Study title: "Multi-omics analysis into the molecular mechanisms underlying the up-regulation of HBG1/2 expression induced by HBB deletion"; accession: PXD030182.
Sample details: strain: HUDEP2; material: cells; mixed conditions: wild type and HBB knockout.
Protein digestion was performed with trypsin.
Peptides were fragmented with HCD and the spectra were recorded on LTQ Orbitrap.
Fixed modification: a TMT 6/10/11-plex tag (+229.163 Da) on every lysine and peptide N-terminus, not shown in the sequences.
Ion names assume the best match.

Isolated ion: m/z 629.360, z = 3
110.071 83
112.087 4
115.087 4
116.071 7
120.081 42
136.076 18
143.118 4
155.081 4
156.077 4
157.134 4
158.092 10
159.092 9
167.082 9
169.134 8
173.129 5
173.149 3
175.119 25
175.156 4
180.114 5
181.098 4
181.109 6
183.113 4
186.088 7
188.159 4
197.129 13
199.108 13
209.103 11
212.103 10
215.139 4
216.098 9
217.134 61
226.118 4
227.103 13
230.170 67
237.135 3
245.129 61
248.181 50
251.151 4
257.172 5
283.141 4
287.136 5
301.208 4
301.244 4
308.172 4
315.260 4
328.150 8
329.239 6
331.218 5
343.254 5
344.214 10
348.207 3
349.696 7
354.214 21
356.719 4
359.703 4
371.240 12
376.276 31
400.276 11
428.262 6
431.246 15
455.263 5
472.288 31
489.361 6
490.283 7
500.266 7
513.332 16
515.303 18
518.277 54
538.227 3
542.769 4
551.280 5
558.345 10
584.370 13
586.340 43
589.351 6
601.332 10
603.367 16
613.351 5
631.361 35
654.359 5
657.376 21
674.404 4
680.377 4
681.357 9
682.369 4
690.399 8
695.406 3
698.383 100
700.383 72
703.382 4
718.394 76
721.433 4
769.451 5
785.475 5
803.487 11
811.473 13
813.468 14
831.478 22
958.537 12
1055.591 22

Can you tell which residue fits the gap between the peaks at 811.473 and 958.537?
The observed gap, 147.064, agrees with the residue mass of phenylalanine (F), 147.068.

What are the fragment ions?
- y1, 175.119
- y3, 371.240
- y4, 472.288
- y5, 601.332
- y6, 698.383
- y6²⁺, 349.696
- y7, 811.473
- y8, 958.537
- y9, 1055.591
- b1, 344.214
- b2, 431.246
- b3, 518.277
- b4, 631.361
- b5, 718.394
- b6, 831.478
- y1-NH3, 158.092
- y3-NH3, 354.214
- y4-NH3, 455.263
- y6-H2O, 680.377
- y6-NH3, 681.357
- b3-H2O, 500.266
- b4-H2O, 613.351
- b5-H2O, 700.383
- b6-H2O, 813.468
- a3, 490.283
- a4, 603.367
- a5, 690.399
- a6, 803.487
- internal PV-CO, 169.134
- internal TP-H2O, 181.098
- internal PV, 197.129
- internal TP, 199.108
- internal PF-CO, 217.134
- internal PE, 227.103
- internal PF, 245.129
- internal PET, 328.150
- R-NH3 immonium, 112.087
- F immonium, 120.081
- cleaved tag, 230.170

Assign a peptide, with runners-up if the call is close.
NSSISIPFIPETPVR
Estimated probability: 99%

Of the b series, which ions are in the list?
b1, b2, b3, b4, b5 and b6.

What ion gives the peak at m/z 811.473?
That peak, m/z 811.473, is y7: the last 7 residues (IPETPVR), charge 1+.